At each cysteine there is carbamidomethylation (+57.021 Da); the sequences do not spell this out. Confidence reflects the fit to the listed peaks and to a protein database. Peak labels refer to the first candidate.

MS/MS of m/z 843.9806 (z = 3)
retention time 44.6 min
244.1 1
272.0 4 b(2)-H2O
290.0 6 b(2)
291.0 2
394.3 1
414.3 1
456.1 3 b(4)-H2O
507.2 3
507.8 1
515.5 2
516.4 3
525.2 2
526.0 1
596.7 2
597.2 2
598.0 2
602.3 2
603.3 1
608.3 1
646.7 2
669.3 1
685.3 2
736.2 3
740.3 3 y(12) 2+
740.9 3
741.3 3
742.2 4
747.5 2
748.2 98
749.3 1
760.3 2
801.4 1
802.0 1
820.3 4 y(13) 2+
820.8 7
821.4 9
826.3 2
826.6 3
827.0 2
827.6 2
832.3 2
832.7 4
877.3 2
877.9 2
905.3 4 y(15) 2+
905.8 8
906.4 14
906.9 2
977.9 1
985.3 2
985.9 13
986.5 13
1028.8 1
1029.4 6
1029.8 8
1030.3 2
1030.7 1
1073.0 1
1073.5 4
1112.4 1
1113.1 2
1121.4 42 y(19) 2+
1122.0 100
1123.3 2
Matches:
* ECPSSCGLCSTVCQDHEESCK (probable, 90%)
Precursor mass error: -5.3 ppm
Explained intensity: 15%
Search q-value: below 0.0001
Protein match: ShKT domain-containing protein (AB1Y20_021175, A0AB34JKS4)
Residues: 204-224
Organism: Prymnesium parvum
Observed mass: 2528.920 Da

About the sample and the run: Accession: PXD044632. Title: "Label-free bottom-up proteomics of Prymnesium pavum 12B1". The analysed material came from Prymnesium parvum. Experimental condition: strain: 12B1; material: lyophilized cell pellet; extract: tryptic peptides (urea/SDS lysate). Digest: trypsin. Instrument and fragmentation method: Orbitrap Fusion, CID. Low-resolution MS/MS; allow 0.5 m/z on fragment masses.